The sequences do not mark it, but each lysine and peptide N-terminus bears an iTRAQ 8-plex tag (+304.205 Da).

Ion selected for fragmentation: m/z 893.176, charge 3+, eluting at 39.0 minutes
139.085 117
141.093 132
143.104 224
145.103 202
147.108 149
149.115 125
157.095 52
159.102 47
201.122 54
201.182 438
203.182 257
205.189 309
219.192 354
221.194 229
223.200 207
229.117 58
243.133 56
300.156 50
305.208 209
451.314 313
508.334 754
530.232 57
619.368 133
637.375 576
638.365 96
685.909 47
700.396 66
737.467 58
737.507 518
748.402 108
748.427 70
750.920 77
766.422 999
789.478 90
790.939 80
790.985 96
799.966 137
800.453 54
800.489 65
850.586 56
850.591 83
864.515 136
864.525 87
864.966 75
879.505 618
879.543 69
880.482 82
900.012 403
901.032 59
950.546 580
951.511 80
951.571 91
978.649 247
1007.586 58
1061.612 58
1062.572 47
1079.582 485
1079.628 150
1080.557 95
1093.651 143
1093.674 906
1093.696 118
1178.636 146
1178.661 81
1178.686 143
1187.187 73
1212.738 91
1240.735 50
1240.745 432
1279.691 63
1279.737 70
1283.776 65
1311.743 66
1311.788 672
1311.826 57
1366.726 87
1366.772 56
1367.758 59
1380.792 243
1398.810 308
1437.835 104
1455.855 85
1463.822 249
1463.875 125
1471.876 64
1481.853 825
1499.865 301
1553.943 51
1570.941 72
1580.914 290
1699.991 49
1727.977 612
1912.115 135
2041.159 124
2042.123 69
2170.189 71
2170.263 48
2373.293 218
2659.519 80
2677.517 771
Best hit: KLQDFASTVEALEEGK, 99%
Mods: only the fixed ones | Elemental formula: C98[13C]21H197N28[15N]3O37 | Calculated monoisotopic mass: 2676.5102 Da | Explained intensity: 62% | Backbone bonds with an ion: 15 of 15 | Protein: Myosin heavy chain 11 (MYH11, A0ABI7XLU1) | Protein positions: 1386-1401
Annotation:
201.122 int TV
229.117 int VE
243.133 int LE
300.156 int VEA
451.314 y1
508.334 y2
619.368 y3-H2O
637.375 y3
737.507 b1
748.402 y4-H2O
766.422 y4
799.966 b9 2+
850.591 b2
879.505 y5
900.012 b11 2+
950.546 y6
978.649 b3
1062.572 y7-NH3
1079.582 y7
1093.674 b4
1178.661 y8
1240.745 b5
1279.691 y9
1311.788 b6
1366.726 y10
1380.792 b7-H2O
1398.810 b7
1481.853 b8-H2O
1499.865 b8
1580.914 b9-H2O
1727.977 b10
1912.115 b12
2041.159 b13
2170.189 b14
2677.517 p

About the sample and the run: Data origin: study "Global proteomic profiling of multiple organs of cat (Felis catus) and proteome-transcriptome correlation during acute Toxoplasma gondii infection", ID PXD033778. The sample originates from Felis catus. Conditions of this sample: time: 7 days post-infection. Peptides were produced with trypsin as the protease. Instrument = TripleTOF 5600.